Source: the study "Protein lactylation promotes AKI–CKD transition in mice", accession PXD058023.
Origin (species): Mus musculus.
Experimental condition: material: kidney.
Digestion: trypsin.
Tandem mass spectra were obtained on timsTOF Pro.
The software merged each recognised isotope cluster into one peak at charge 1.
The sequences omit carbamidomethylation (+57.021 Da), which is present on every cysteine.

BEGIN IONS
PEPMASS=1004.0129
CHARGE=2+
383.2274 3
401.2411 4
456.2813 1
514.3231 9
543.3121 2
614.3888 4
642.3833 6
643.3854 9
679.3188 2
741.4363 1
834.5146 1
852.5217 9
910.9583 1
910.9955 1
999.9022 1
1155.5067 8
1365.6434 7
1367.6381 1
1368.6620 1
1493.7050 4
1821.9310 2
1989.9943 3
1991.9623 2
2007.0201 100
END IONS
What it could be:
1. VSK[+86.0368]IQPLPSYEDQNFR	40%
Precursor neutral mass: 2006.011 Da
What each peak is: 383.2274 b3-H2O | 401.2411 b3 | 456.2813 int(K[+86.0368]IQ) | 514.3231 b4 | 543.3121 int(SK[+86.0368]IQ) | 614.3888 a5 | 642.3833 b5 | 679.3188 y5 | 834.5146 b7-H2O | 852.5217 b7 | 910.9583 y14²⁺ | 1155.5067 y9 | 1365.6434 y11 | 1493.7050 y12 | 2007.0201 prec